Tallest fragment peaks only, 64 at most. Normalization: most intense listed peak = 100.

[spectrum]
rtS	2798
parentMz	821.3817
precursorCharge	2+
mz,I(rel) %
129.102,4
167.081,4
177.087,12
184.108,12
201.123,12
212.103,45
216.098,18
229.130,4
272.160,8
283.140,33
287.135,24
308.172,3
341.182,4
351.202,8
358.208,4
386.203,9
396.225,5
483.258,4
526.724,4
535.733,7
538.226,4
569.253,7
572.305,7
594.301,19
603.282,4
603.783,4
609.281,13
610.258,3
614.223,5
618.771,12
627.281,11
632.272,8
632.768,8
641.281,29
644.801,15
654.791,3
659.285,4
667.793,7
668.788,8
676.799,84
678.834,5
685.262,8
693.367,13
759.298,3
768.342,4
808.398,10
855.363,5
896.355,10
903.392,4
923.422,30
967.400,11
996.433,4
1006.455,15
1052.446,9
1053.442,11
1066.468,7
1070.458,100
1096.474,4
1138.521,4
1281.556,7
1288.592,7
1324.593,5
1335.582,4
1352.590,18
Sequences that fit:
* TNAVAHVDDM(ox)PNALSA: 99%
PTMs: oxidation on M10; Chemical formula: C67H108N20O26S; Error: +1.5 ppm; Explained intensity: 76%; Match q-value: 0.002; From protein: Hemoglobin subunit alpha (HBA1, P69905); Protein positions: 68-83; Neutral mass: 1640.749 Da; Residues whose order the peaks leave open: T1-N2, A5-H6, P11-N12, S15-A16
Peak assignments:
177.09 → y2
572.31 → y6
216.10 → b2
287.14 → b3
386.20 → b4
594.30 → b6
693.37 → b7
808.40 → b8
923.42 → b9
1070.46 → b10
535.73 → b10++
1281.56 → b12
641.28 → b12++
1352.59 → b13
676.80 → b13++
272.16 → y3-H2O
1006.46 → b10-CH4SO
1052.45 → b10-H2O
1053.44 → b10-NH3
526.72 → b10-H2O++
632.27 → b12-H2O++
632.77 → b12-NH3++
1288.59 → b13-CH4SO
667.79 → b13-H2O++
768.34 → b15-NH3++
358.21 → a4
1324.59 → a13
184.11 → int(PN-CO)
201.12 → int(LS)
212.10 → int(PN)
283.14 → int(PNA)
308.17 → int(VAH)
396.23 → int(PNAL)
483.26 → int(PNALS)

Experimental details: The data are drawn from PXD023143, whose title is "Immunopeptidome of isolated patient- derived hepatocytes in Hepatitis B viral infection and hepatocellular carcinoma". The analysed material came from Homo sapiens. Recorded for this sample: extract: HLA-I bound peptides (immunoprecipitation). The peptides were not produced by a protease digestion step. Which instrument and fragmentation? Orbitrap Fusion Lumos and HCD.